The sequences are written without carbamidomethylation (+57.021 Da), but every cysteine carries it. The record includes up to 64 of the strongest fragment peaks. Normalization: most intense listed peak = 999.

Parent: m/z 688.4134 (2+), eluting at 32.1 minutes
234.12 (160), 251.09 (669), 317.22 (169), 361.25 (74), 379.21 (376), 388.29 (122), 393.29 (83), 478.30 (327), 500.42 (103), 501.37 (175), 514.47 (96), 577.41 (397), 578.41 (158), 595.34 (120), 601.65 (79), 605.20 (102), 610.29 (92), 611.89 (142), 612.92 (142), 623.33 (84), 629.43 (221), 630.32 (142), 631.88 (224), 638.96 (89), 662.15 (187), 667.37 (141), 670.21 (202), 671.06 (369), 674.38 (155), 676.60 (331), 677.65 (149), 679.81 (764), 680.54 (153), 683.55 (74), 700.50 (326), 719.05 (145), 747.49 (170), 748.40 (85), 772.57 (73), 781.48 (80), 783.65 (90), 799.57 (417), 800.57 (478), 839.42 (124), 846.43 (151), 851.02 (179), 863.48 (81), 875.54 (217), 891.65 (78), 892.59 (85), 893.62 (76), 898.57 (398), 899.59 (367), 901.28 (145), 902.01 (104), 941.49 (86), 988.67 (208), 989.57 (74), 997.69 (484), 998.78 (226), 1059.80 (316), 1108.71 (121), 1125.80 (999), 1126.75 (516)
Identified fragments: b2+ at 251.09, y3+ at 317.22, b3-H2O+ at 361.25, b3+ at 379.21, y4+ at 388.29, b4+ at 478.30, y5+ at 501.37, b5+ at 577.41, b5+ isotope at 578.41, b12++ at 601.65, y6+ at 629.43, y12++ at 631.88, b6+ at 676.60, b6+ isotope at 677.65, prec-H2O++ at 679.81, y7-NH3+ at 683.55, y7+ at 700.50, b7+ at 747.49, b7+ isotope at 748.40, y8+ at 799.57, b8+ at 875.54, y9+ at 898.57, b9+ at 988.67, b9+ isotope at 989.57, y10+ at 997.69, y10+ isotope at 998.78, b10+ at 1059.80, y11-NH3+ at 1108.71, y11+ at 1125.80, y11+ isotope at 1126.75
Proposed peptides:
1. IHQVVVAQLAAAR | 99%
Modifications: none
Chemical formula: C61H106N20O16
Theoretical neutral mass: 1374.8096 Da
Precursor mass error: +1.9 ppm
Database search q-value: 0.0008
Protein match: Large ribosomal subunit protein uL4 (rplD, U1F7X2)
Observed mass: 1374.812 Da
Order not fixed by the main ion series: none

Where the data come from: The biological source of the sample is Cutibacterium granulosum DSM 20700. Digested with trypsin. MS2 spectra: CID, acquired on Orbitrap Fusion Lumos. The fragment scans are low resolution (about ±0.5 m/z).